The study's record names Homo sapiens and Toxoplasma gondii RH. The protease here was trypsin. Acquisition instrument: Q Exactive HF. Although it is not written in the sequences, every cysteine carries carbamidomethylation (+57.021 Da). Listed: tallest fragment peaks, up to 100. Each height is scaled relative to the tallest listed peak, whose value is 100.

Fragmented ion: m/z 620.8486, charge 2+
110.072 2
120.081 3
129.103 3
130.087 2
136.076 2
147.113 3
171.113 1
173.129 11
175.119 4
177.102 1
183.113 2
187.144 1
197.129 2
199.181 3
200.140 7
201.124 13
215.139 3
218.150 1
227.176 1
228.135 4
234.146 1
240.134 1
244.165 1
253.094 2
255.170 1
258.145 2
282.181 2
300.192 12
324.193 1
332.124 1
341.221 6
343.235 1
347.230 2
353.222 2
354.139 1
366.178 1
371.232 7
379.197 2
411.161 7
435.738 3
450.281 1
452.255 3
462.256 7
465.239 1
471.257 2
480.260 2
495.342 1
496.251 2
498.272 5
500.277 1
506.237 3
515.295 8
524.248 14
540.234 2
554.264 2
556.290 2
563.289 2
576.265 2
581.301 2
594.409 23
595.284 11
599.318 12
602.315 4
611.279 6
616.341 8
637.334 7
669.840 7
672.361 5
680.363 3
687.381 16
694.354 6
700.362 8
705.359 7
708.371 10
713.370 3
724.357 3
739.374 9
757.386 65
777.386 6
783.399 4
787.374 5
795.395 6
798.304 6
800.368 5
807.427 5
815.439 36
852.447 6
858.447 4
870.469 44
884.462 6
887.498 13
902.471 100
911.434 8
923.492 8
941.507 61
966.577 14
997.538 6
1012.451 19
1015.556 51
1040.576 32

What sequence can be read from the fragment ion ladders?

The 2+ precursor at m/z 620.8486 corresponds to a neutral mass of 1239.683 Da.

y series, read from the C-terminus, beginning at water plus a proton (19.018):
y1 147.113: +128.095 = K
y2 234.146: +87.033 = S
y3 347.230: +113.084 = L/I
y4 462.256: +115.026 = D
y5 599.318: +137.062 = H
y6 700.362: +101.044 = T
y7 757.386: +57.024 = G
y8 870.469: +113.083 = L/I
y9 941.507: +71.038 = A
y10 1040.576: +99.069 = V
MH+ minus the last y ion: 200.11 = a mass that would fit L/I + S, or T + V

b series, N-terminal end first, starting from the mass of a proton (1.007):
b2 201.124: +200.117 = a mass that would fit L/I + S, or T + V
b3 300.192: +99.068 = V
b4 371.232: +71.040 = A

Sequence with mass gaps: [gap 200.117]VALGTHDLSK. L = Leu or Ile.

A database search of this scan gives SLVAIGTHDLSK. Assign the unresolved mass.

The gap of 200.117 is SL, calculated 200.116.
Peptide mass: 1239.682 Da (calculated).

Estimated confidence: very strong
Peak identities:
  757.386 y7
  941.507 y9
  870.469 y8
  1040.576 y10
  201.124 b2
  599.318 y5
  300.192 b3
  173.129 a2
  739.374 y7-18
  700.362 y6
  923.492 y9-18
  411.161 int. GTHD
  462.256 y4
  371.232 b4
  129.103 y1-18
  147.113 y1
  435.738 y8(2+)
  581.301 y5-18
  471.257 y9(2+)
  282.181 b3-18
  379.197 y7(2+)
  110.072 Imm-H
  353.222 b4-18
  347.230 y3
  183.113 b2-18
  130.087 y1-17
  354.139 int. THD
  234.146 y2
  343.235 a4
  366.178 int. HDL
Likely also present: NLLSGAATPSGVR (2+, m/z 621.85): y1 175.119, b2 228.135, b3 341.221, y5 515.295, y6 616.341, y7 687.381, y9 815.439, y10 902.471, y11 1015.556